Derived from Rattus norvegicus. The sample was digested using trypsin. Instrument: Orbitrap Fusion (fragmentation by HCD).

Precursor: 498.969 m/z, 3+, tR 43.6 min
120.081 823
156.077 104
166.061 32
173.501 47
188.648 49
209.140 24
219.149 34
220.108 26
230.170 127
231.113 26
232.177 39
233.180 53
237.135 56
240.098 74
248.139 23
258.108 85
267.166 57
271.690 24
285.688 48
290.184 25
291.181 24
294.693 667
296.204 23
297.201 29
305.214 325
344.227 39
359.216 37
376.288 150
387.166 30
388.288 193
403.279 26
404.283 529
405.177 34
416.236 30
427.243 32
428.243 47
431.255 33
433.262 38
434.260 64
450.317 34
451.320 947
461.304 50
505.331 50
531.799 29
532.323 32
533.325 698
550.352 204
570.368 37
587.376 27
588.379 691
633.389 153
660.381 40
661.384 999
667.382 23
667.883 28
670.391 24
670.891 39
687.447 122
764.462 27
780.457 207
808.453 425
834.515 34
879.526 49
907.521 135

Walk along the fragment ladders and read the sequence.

The precursor sits at m/z 498.969 with charge 3+, so the neutral mass is 1493.885 Da.

From a start of water plus a proton (19.018), the y ions read from the C-terminal end:
y1 451.320: +432.302 = K(+304.21)
y2 588.379: +137.059 = H
y3 687.447: +99.068 = V
y4 834.515: +147.068 = F
Final y -> MH+: 660.38 = a gap of unknown composition

Starting from a proton (1.007), the b series reads from the N-terminus:
b1 404.283: +403.276 = V with the terminal +304.21
b2 533.325: +129.042 = E
b3 661.384: +128.059 = Q
b4 808.453: +147.069 = F
b5 907.521: +99.068 = V
Last b ion to whole peptide (MH+, less water): 569.36 = tentatively H + K(+304.21), order unknown

(tmtpro)-VEQFVHK(tmtpro) matches; calculated mass 1493.885 Da.

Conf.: 0.99
Fragment ions: 120.081 (Imm-F), 209.140 (int(VH-CO)), 237.135 (int(VH)), 240.098 (int(EQ-H2O)), 258.108 (int(EQ)), 294.693 (y2++), 305.214 (tag ion), 344.227 (y3++), 376.288 (a1), 387.166 (int(EQF-H2O)), 404.283 (b1), 405.177 (int(EQF)), 451.320 (y1), 505.331 (a2), 533.325 (b2), 570.368 (y2-H2O), 588.379 (y2), 633.389 (a3), 661.384 (b3), 687.447 (y3), 780.457 (a4), 808.453 (b4), 834.515 (y4), 879.526 (a5), 907.521 (b5)